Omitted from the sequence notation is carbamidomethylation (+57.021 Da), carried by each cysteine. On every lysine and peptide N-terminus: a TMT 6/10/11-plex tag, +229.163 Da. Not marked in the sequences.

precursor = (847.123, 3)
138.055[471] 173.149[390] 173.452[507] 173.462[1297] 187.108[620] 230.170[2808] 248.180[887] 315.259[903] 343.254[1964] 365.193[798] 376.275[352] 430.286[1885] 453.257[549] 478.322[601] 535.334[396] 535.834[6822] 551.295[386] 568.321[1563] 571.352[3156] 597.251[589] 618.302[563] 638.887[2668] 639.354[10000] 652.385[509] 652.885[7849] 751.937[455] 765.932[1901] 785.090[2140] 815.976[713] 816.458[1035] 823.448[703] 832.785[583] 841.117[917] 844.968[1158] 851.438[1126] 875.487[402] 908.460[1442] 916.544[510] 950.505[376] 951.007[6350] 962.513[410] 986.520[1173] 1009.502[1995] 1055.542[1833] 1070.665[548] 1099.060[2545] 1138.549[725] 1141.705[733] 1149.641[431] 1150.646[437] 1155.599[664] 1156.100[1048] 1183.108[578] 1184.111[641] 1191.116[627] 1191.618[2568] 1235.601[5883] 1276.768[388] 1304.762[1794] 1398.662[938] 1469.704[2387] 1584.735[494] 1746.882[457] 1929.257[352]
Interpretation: LSPAKDAYPETGPDAPQRPA (prob. 0.99)
PTMs: only the fixed ones
Backbone bonds with an ion: 13 of 19
From protein: CKLF-like MARVEL transmembrane domain-containing protein 1 (CMTM1, Q8IZ96)
Position in protein: 150-169
Residues the ladder does not order: P3-K5, P13-D14, P16-R18, P19-A20
Fragment assignments: 187.108 -> y2 | 230.170 -> whole tag | 315.259 -> a1 | 343.254 -> b1 | 430.286 -> b2 | 453.257 -> y4-H2O | 478.322 -> b5++ | 535.834 -> b6++ | 551.295 -> y5-NH3 | 568.321 -> y5 | 571.352 -> b7++ | 597.251 -> int. PETGPD | 618.302 -> y12++ | 639.354 -> y6 | 652.885 -> b8++ | 765.932 -> b10++ | 816.458 -> b11++ | 841.117 -> precursor-H2O+++ | 844.968 -> b12++ | 851.438 -> y8 | 875.487 -> int. PAKDAY | 908.460 -> y9 | 951.007 -> b14++ | 986.520 -> b15++ | 1009.502 -> y10 | 1055.542 -> y18++ | 1070.665 -> b6 | 1138.549 -> y11 | 1141.705 -> b7 | 1235.601 -> y12 | 1276.768 -> a8 | 1304.762 -> b8 | 1398.662 -> y13 | 1469.704 -> y14 | 1584.735 -> y15

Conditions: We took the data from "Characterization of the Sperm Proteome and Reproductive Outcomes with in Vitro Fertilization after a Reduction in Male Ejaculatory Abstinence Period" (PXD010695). The biological material was derived from Homo sapiens. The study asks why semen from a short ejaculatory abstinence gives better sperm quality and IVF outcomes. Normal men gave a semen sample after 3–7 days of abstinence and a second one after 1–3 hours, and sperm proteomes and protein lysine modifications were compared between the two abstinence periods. Sample details: material: sperm from semen; clinical group: normal. The sample was digested using trypsin. Spectra from Orbitrap Fusion, fragmentation method HCD.